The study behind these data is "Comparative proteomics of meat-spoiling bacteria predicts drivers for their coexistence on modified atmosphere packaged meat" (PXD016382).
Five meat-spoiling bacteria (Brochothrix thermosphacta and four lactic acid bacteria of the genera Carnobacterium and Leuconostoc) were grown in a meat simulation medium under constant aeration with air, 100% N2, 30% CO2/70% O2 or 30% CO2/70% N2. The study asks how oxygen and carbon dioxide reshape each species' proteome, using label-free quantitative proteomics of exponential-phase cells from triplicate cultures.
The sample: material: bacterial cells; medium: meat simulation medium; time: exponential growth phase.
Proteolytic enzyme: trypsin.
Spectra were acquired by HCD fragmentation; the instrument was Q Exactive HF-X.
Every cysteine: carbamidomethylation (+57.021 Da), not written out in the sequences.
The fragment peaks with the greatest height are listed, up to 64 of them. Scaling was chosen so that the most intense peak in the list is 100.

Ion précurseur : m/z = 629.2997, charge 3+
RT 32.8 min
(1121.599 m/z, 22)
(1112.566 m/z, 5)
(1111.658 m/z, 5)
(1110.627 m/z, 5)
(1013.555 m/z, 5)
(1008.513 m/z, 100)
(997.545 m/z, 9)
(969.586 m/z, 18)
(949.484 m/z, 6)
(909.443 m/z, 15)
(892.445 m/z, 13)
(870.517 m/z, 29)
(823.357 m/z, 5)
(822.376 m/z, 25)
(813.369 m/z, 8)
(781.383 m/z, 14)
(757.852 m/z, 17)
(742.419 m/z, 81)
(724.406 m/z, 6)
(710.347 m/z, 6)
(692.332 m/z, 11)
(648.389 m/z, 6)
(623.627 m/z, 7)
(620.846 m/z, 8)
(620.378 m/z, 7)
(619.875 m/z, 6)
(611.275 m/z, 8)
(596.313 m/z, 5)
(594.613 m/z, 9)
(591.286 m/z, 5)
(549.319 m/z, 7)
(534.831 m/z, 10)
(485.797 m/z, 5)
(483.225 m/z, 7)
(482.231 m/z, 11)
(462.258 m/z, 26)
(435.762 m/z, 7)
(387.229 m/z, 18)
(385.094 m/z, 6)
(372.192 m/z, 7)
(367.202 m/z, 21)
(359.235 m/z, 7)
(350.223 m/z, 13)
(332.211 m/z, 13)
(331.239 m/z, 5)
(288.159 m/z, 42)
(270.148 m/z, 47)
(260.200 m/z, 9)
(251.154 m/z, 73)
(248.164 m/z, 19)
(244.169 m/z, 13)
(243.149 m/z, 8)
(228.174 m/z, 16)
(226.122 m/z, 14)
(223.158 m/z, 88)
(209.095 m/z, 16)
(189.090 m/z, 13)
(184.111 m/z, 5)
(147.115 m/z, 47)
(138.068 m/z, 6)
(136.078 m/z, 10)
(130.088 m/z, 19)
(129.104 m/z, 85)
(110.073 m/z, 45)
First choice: NKEMTEDDLRNYETK
Certainty: 90%
PTMs: none
Elemental formula: C77H124N22O31S
Calculated mass: 1884.8524 Da
Precursor error: +13.2 ppm
Backbone bonds with an ion: 7 of 14
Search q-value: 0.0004
Protein match: Ribosome-recycling factor (frr, A0A2R8A0F8)
Location: 145-159
Taxon: Carnobacterium divergens
Neutral mass: 1884.877 Da
Ions assigned:
y1	147.12
y2	248.16
y7^2	462.26
y11^2	692.33
y12^2	757.85
y13^2	822.38
y14^3	591.29
b2	243.15
b3	372.19
y1-H2O	129.10
y1-NH3	130.09
y13-H2O^2	813.37
b2-NH3	226.12
precursor-NH3^3	623.63
immonium Y	136.08
Probably mixed in: HIVQAVEDGYK, 2+, precursor 629.83. Ions: b2 251.15, b3 350.22, y3 367.20, y4 482.23, b5 549.32, y5 611.28, b6 648.39, y6 710.35, y7 781.38, y8 909.44, b9 949.48, y9 1008.51, y10 1121.60